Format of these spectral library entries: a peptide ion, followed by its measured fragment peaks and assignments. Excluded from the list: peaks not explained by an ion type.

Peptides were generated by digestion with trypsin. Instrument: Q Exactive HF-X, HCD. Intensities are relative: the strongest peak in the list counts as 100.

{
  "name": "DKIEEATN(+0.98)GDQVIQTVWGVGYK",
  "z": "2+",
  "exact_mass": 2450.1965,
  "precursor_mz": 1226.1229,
  "peak_list": [[709.376, 100, "y6"], [367.202, 94, "y3"], [523.294, 87, "y5"], [1217.618, 64, "precursor-NH3 2+"], [902.422, 59, "b8"], [1549.825, 40, "y14"], [1665.852, 38, "y15 isotope"], [1037.555, 38, "y9"], [787.393, 37, "b7"], [1150.637, 37, "y10"], [686.341, 35, "b6"], [1664.850, 34, "y15"], [909.494, 33, "y8"], [1217.124, 30, "precursor-H2O 2+"], [615.306, 30, "b5"], [357.218, 28, "b3"], [244.133, 28, "b2"], [486.263, 26, "b4"], [808.449, 26, "y7"], [129.104, 25, "y1-H2O"], [1074.473, 23, "b10"], [466.273, 22, "y4"], [1765.910, 22, "y16"], [769.383, 21, "b7-H2O"], [147.115, 21, "y1"], [1377.771, 19, "y12"], [339.207, 18, "b3-H2O"], [226.122, 18, "b2-H2O"], [1301.604, 17, "b12"], [1414.688, 17, "b13"], [310.181, 15, "y2"], [1020.537, 13, "y9-NH3"], [1836.930, 12, "y17"], [668.333, 12, "b6-H2O"]]
}
Certainty: high, 99%